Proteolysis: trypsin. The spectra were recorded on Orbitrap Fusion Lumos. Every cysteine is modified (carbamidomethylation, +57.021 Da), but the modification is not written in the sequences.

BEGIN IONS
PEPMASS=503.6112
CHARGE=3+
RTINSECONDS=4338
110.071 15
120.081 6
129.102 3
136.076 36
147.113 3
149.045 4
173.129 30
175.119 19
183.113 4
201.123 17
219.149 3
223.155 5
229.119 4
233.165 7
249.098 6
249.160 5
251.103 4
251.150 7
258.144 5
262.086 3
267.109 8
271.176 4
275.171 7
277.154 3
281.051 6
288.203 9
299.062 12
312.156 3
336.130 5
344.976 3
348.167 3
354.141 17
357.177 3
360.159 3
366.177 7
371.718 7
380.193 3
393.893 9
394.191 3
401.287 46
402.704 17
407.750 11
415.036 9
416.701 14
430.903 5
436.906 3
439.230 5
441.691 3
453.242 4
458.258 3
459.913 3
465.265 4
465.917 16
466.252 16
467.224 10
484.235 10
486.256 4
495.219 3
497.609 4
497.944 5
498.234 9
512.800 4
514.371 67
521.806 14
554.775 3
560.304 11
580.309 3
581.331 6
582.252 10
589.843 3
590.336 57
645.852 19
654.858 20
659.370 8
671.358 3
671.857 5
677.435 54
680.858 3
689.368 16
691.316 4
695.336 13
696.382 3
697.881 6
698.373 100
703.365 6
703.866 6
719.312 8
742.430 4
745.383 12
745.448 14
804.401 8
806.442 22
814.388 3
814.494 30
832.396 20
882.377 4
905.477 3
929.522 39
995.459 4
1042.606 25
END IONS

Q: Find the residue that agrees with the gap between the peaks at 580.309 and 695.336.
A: The residue mass of asparagine (N) with deamidation is 115.027, which matches the gap of 115.027.

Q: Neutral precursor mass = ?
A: Neutral mass: 1507.812 Da; formula: (m/z − 1.00728) × 3.

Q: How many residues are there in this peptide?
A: It contains 12 residues.

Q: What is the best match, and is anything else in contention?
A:
- LSEHLN[Deamidated]HYILLR	very high, 99%

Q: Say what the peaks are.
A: 175.119 y1; 288.203 y2; 401.287 y3; 514.371 y4; 677.435 y5; 814.494 y6; 407.750 y6++; 929.522 y7; 465.265 y7++; 1042.606 y8; 521.806 y8++; 590.336 y9++; 393.893 y9+++; 654.858 y10++; 436.906 y10+++; 698.373 y11++; 465.917 y11+++; 201.123 b2; 467.224 b4; 580.309 b5; 695.336 b6; 832.396 b7; 416.701 b7++; 995.459 b8; 498.234 b8++; 554.775 b9++; 271.176 y2-NH3; 645.852 y10-H2O++; 689.368 y11-H2O++; 183.113 b2-H2O; 312.156 b3-H2O; 814.388 b7-H2O; 173.129 a2; 439.230 a4; 804.401 a7; 497.609 precursor-H2O+++; 223.155 internal-HL-CO; 229.119 internal-LN[Deamidated]; 249.098 internal-EH-H2O; 249.160 internal-YI-CO; 251.150 internal-HL; 267.109 internal-EH; 277.154 internal-YI; 336.130 internal-SEH-H2O; 354.141 internal-SEH; 366.177 internal-HLN[Deamidated]; 380.193 internal-EHL; 495.219 internal-EHLN[Deamidated]; 110.071 imm H; 136.076 imm Y; 466.252 y11+++ iso1; 497.944 precursor-H2O+++ iso1